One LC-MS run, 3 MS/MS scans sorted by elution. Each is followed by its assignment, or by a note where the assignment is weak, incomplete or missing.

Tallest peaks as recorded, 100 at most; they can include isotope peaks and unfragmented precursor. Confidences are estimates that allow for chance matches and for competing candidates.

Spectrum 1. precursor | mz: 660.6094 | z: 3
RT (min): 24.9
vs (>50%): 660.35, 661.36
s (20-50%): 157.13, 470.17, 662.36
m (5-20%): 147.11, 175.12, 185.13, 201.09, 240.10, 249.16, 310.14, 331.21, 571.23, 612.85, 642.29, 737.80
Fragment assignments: y1+ 147.11 | a2+ 157.13 | b2+ 185.13 | internal AE 201.09 | y2+ 310.14 | y3+ 470.17 | y4+ 571.23
Best match: LAEQAERYDDM(ox)ATC(cam)M(diox)K
Match probability: 0.35
Measured neutral mass: 1978.806 Da

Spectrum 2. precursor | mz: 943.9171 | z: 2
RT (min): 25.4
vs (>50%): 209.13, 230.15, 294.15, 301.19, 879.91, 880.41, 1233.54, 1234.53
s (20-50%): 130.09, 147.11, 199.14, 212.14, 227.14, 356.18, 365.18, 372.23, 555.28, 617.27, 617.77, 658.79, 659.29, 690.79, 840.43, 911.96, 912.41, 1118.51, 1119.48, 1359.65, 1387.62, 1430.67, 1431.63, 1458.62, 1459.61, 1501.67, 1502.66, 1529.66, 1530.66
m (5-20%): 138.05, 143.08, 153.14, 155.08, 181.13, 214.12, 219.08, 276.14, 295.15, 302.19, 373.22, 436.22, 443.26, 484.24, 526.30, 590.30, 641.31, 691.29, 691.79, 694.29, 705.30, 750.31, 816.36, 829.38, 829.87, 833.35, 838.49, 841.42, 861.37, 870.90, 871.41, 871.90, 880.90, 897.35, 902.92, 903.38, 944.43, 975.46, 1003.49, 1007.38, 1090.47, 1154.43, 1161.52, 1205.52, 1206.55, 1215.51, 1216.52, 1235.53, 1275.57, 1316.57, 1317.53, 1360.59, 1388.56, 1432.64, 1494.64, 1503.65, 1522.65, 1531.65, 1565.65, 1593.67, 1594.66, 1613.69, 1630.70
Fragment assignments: y1-NH3+ 130.09 | y1+ 147.11 | a2+ 199.14 | b2-H2O+ 209.13 | b2+ 227.14 | y2-CH4SO+ 230.15 | y2+ 294.15 | y2+ iso1 295.15 | y3-CH4SO+ 301.19 | y3-CH4SO+ iso1 302.19 | b3+ 356.18 | y3+ 365.18 | b4+ 484.24 | b5+ 555.28 | y6-CH4SO+ 590.30 | b10++ 617.27 | b8+ 1003.49 | b9+ 1118.51 | b10+ 1233.54 | a13+ 1494.64 | b13+ 1522.65 | y13+ 1531.65 | b14+ 1593.67
Best match: (ac)-LAEQAERYDDMASAM(ox)K
Match probability: 0.65
Not ruled out: (ac)-LAEQAERYDDM(ox)ASAMK [0.15]
The doubt is over which residue is modified.
Measured neutral mass: 1885.820 Da

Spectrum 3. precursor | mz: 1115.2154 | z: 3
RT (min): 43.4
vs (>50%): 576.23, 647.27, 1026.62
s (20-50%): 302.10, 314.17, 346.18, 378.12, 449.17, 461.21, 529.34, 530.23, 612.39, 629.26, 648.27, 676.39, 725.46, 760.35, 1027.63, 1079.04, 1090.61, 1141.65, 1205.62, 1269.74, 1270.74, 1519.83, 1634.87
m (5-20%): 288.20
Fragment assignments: y2+ 288.20 | internal DDA 302.10 | internal IAE 314.17 | b3+ 346.18 | internal AFDD 449.17 | b4+ 461.21 | y4+ 529.34 | b5+ 576.23 | b6-H2O+ 629.26 | b6+ 647.27 | b6+ iso1 648.27 | y5+ 676.39 | b7+ 760.35 | y9+ 1090.61 | y10-CH4SO+ 1141.65 | y14-CH4SO+ 1634.87
Best match: (+26)-TAFDDAIAELDTLNEDSYKDSTLIM(ox)QLLR
Match probability: 0.40
Measured neutral mass: 3342.624 Da

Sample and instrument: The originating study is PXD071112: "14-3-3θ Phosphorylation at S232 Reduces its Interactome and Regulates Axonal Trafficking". The sample derives from Mus musculus. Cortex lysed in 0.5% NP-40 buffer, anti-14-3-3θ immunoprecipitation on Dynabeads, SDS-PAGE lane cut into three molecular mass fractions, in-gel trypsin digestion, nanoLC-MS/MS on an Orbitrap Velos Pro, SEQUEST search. Conditions of this sample: material: cerebral cortex; genotype: 14-3-3θ S232D knock-in; sex: male; time: 3 months of age; extract: anti-14-3-3θ immunoprecipitation. Protease for the digest: trypsin. Mass spectrometer LTQ Orbitrap Velos, fragmentation HCD.